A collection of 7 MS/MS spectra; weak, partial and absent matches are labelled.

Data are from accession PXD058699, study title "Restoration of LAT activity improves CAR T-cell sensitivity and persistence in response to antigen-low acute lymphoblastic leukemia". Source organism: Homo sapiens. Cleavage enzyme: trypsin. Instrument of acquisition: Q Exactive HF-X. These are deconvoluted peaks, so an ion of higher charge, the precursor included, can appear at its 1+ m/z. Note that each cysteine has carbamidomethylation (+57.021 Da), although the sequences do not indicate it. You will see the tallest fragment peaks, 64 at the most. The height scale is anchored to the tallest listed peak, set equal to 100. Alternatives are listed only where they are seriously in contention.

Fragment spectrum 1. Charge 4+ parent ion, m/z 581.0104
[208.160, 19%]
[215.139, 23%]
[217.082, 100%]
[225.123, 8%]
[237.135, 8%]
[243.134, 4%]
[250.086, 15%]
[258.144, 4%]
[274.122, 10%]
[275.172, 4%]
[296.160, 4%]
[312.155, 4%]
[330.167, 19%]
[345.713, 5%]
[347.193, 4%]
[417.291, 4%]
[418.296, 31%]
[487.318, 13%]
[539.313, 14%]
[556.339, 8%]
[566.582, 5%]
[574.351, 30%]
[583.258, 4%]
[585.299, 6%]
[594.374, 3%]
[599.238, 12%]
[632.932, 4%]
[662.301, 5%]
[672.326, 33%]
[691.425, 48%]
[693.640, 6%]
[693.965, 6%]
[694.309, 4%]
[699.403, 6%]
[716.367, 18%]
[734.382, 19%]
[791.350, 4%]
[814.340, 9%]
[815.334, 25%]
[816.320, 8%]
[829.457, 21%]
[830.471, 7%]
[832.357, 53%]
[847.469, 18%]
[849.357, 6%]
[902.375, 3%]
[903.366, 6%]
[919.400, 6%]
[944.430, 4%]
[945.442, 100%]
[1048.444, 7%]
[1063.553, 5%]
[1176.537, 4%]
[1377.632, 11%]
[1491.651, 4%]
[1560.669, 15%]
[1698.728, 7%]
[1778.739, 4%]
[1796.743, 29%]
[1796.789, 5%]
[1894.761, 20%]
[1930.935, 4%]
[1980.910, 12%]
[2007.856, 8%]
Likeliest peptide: EIAIVHS[Phospho]DAEKEQEEEEQK
Probability correct: 99%
Error: +0.7 ppm
Explained intensity: 18%
Order taken from the database: E1-I2, H6-S7, D8-E10, Q18-K19
Matched peaks: a2+ (215.139); b2-H2O+ (225.123); b2+ (243.134); y2-NH3+ (258.144); y2+ (275.172); b3-H2O+ (296.160); y14+++ (599.238); y5+ (662.301); y17+++ (693.640); y6+ (791.350); y14-H3PO4++ (849.357); y7-NH3+ (902.375); y7+ (919.400); y8+ (1048.444); y9+ (1176.537); y12+ (1491.651); y13-H3PO4+ (1560.669); y15-H3PO4+ (1796.789); y15+ (1894.761); y17-H3PO4+ (1980.910); y16+ (2007.856)

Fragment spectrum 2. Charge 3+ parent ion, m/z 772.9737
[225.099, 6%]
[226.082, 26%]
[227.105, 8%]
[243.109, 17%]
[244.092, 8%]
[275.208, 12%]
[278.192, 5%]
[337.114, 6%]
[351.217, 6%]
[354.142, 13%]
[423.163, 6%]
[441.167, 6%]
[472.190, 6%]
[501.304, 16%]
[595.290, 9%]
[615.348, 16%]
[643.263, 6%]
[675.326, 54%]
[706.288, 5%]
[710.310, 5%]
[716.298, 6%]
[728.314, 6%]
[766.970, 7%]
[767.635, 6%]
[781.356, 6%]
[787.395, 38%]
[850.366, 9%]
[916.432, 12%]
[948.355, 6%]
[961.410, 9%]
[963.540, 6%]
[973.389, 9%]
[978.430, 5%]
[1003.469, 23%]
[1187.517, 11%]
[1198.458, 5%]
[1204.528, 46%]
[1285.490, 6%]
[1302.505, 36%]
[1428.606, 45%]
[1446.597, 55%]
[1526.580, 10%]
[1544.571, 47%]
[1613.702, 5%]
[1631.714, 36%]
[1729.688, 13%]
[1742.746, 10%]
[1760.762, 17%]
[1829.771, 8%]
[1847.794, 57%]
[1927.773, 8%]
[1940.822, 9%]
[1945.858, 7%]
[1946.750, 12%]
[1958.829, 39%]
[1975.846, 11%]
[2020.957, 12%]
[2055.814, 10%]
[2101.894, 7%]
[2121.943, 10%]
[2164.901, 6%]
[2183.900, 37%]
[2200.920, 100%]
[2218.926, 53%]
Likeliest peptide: ENQSEGKGSDS[Phospho]DSEGDNPEKK
Probability correct: 75%
Other possibilities: ENQSEGKGS[Phospho]DSDSEGDNPEKK (confidence 15%); ENQSEGKGSDSDS[Phospho]EGDNPEKK (confidence 5%)
These differ only in where the modification sits.
Matched peaks, assuming the first: b2-H2O+ (226.082); int NQ (243.109); b2+ (244.092); y2+ (275.208); b3-H2O+ (354.142); b4-H2O+ (441.167); y4+ (501.304); y5+ (615.348); parent-H2O+++ (766.970); y7+ (787.395); y8+ (916.432); y18++ (973.389); y9+ (1003.469); y11-H3PO4+ (1187.517); y11+ (1285.490); y14-H3PO4+ (1446.597); y14-H2O+ (1526.580); y14+ (1544.571); y16-H3PO4+ (1631.714); y16+ (1729.688); y17-H3PO4+ (1760.762); y18-H3PO4+ (1847.794); y18-H2O+ (1927.773); y19-H3PO4+ (1975.846); y19-H2O+ (2055.814)

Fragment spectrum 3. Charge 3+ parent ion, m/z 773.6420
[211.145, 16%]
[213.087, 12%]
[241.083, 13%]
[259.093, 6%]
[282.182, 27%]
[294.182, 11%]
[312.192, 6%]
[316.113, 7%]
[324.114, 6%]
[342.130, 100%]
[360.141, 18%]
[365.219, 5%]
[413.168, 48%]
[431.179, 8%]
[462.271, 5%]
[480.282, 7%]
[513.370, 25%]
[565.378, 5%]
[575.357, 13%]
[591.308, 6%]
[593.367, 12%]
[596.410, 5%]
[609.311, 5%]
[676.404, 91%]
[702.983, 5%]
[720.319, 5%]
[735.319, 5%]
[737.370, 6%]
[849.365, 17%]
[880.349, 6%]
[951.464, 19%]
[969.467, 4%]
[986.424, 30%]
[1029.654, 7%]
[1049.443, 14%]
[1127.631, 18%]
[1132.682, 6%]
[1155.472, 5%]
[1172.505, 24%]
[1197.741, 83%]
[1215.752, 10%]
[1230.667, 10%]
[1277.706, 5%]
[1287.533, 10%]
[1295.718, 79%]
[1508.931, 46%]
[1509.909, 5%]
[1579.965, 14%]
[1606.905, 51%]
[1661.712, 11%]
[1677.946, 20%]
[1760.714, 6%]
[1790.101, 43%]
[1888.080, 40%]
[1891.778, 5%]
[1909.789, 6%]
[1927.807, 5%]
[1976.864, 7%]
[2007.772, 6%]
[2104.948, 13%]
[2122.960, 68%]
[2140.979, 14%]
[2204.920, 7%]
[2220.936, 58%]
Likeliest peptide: NSRS[Phospho]S[Phospho]LQVDWHEEEWEK
Probability correct: 35%
Other possibilities: NS[Phospho]RSS[Phospho]LQVDWHEEEWEK (confidence 30%); NS[Phospho]RS[Phospho]SLQVDWHEEEWEK (confidence 20%)
These differ only in where the modification sits.
Matched peaks, assuming the first: y5+ (720.319); y6+ (849.365); y7+ (986.424); b9-H3PO4+ (1049.443); y8-NH3+ (1155.472); y8+ (1172.505); y9+ (1287.533)

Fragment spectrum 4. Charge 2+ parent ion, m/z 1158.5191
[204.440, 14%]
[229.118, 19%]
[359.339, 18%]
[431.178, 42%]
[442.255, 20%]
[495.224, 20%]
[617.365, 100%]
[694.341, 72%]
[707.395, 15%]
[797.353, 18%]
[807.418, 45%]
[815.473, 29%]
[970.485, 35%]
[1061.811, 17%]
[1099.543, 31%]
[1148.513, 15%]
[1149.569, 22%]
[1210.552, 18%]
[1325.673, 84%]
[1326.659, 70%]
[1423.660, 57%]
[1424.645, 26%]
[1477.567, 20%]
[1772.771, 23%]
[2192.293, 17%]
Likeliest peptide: SDLDLGYEPEGSAS[Phospho]PTPPYLK
Probability correct: 75%
Other possibilities: SDLDLGYEPEGS[Phospho]ASPTPPYLK (confidence 10%)
These differ only in where the modification sits.
Matched peaks, assuming the first: b4+ (431.178); y5+ (617.365); y7+ (815.473); y13-H3PO4+ (1325.673); y13+ (1423.660); y16+ (1772.771)

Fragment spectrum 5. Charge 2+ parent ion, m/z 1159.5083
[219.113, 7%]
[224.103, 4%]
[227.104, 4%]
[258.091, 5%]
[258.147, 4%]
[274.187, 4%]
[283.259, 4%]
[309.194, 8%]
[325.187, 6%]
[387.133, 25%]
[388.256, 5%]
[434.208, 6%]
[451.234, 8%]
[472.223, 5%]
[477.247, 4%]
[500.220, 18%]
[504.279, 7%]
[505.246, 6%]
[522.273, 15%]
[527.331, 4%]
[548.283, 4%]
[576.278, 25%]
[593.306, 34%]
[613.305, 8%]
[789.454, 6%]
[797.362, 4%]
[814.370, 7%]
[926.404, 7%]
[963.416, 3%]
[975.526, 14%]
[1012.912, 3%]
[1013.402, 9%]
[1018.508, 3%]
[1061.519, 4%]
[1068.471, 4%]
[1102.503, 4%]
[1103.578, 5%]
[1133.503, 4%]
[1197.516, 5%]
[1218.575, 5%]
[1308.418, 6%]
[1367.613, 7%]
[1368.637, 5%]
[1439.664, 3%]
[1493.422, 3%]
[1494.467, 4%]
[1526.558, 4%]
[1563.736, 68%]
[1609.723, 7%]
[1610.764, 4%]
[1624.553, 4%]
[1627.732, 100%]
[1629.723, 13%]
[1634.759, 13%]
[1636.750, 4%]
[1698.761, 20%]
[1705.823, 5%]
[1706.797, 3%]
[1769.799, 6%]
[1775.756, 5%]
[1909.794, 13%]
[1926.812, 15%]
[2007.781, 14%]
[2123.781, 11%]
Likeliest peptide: GS[Phospho]PLNAAPYGIESM[Oxidation]SQDTEVR
Probability correct: 90%
Error: +3.7 ppm
Explained intensity: 48%
Order taken from the database: G1-N5, P8-Y9, G10-I11, S13-D17, T18-E19, V20-R21
Matched peaks: b3-H3PO4+ (224.103); y2+ (274.187); int PLN (325.187); b5-H3PO4+ (451.234); y4+ (504.279); b6-H3PO4+ (522.273); b7-H3PO4+ (593.306); y14++ (814.370); y8-H2O+ (963.416); y9+ (1068.471); y10-CH4SO+ (1133.503); y10+ (1197.516); y12+ (1367.613); y14-CH4SO+ (1563.736); y14-H2O+ (1609.723); y14+ (1627.732); y15+ (1698.761); y16+ (1769.799)

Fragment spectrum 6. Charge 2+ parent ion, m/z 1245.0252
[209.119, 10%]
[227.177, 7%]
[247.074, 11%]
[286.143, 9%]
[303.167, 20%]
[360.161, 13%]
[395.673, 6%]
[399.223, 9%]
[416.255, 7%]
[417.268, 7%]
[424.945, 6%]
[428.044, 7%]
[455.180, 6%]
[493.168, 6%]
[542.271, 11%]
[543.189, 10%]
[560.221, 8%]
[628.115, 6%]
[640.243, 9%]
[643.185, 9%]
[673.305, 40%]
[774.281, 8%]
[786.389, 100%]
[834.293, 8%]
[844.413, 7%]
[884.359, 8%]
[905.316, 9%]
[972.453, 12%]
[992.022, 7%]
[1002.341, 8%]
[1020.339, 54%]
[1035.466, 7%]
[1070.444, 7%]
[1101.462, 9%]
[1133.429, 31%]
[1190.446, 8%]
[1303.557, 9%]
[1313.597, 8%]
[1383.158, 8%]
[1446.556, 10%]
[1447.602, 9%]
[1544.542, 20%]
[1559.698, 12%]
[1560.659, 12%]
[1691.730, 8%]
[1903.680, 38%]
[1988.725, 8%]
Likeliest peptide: LS[Phospho]PDFMIGEEDDDLMDVALIGN
Probability correct: 90%
Error: -2.7 ppm
Explained intensity: 53%
Order taken from the database: L1-D4, M6-I7, G8-E9, E10-D13, L14-D16, V17-A18, I20-N22
Matched peaks: int LI (227.177); int MD (247.074); y3-NH3+ (286.143); y3+ (303.167); int DLM (360.161); y4-NH3+ (399.223); y4+ (416.255); b4+ (493.168); b5-H3PO4+ (542.271); b5+ (640.243); b6-H3PO4+ (673.305); b7-H3PO4+ (786.389); b7+ (884.359); b9-H3PO4+ (972.453); b9+ (1070.444); b13-H3PO4+ (1446.556); b13+ (1544.542); b16+ (1903.680)

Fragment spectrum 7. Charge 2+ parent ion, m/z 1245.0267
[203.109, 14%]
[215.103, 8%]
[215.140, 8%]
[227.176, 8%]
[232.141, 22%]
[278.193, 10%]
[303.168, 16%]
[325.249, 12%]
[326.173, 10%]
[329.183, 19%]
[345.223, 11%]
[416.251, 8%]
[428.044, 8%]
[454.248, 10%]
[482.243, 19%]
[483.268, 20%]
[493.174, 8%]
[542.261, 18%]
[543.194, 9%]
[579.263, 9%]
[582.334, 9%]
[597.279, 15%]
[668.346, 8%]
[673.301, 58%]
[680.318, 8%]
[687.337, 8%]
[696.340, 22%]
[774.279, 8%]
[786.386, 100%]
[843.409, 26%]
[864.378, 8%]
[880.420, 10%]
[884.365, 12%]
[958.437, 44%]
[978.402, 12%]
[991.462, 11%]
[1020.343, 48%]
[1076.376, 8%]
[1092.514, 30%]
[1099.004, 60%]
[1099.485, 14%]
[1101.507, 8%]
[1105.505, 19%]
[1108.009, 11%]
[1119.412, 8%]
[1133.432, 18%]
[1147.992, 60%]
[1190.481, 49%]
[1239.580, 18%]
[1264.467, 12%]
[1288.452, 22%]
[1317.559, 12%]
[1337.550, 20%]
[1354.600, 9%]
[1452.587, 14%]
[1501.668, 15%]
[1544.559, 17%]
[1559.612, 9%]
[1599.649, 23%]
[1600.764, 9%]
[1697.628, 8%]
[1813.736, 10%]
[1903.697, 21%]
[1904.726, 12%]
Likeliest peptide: LS[Phospho]PDFMIGEEDDDLMDVALIGN
Probability correct: 90%
Error: -1.5 ppm
Explained intensity: 25%
Order taken from the database: L1-D4, F5-I7, G8-D13, L14-D16, V17-A18, I20-N22
Matched peaks: y3+ (303.168); y4+ (416.251); b4+ (493.174); b5-H3PO4+ (542.261); b6-H3PO4+ (673.301); b7-H3PO4+ (786.386); b8-H3PO4+ (843.409); b7+ (884.365); b10-H3PO4+ (1101.507); b13+ (1544.559); b16+ (1903.697)